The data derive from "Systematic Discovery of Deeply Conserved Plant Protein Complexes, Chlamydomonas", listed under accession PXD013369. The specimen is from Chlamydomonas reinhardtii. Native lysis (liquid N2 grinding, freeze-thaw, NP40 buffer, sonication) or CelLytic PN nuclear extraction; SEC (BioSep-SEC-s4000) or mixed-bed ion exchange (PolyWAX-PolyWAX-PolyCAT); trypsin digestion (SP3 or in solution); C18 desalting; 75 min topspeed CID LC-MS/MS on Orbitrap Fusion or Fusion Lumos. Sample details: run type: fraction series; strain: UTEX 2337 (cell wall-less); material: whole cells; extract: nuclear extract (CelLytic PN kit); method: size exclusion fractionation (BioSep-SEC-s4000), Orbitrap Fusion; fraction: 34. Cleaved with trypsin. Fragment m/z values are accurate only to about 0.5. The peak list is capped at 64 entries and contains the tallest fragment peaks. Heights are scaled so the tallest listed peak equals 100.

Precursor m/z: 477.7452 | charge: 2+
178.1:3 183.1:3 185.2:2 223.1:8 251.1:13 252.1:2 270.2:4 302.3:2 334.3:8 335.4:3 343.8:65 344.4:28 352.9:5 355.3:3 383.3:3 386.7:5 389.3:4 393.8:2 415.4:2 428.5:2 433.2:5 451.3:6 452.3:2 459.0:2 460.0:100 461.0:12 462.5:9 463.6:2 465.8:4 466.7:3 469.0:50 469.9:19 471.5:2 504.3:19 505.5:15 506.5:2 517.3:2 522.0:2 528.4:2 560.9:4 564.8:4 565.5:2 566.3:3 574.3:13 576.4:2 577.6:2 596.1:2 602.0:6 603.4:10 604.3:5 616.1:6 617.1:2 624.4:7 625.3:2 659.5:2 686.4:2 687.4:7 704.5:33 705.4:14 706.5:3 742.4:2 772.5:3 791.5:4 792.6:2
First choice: YSTVDTLR
Reliability: near certain
Other possibilities: n/a
PTMs: none
Formula: C41H67N11O15
Monoisotopic mass: 953.4818 Da
From protein: DEAD box RNA helicase (CHLRE_12g505200v5, A8IJV1)
Taxon: Chlamydomonas reinhardtii
Measured neutral mass: 953.476 Da
Order taken from the database: T6-R8
Annotated peaks: 389.3 -> y3 | 504.3 -> y4 | 603.4 -> y5 | 704.5 -> y6 | 791.5 -> y7 | 251.1 -> b2 | 451.3 -> b4 | 566.3 -> b5 | 686.4 -> y6-H2O | 687.4 -> y6-NH3 | 343.8 -> y6-H2O²⁺ | 334.3 -> b3-H2O | 433.2 -> b4-H2O | 223.1 -> a2 | 469.0 -> p-H2O²⁺ | 452.3 -> b4+i | 604.3 -> y5+i | 705.4 -> y6+i | 792.6 -> y7+i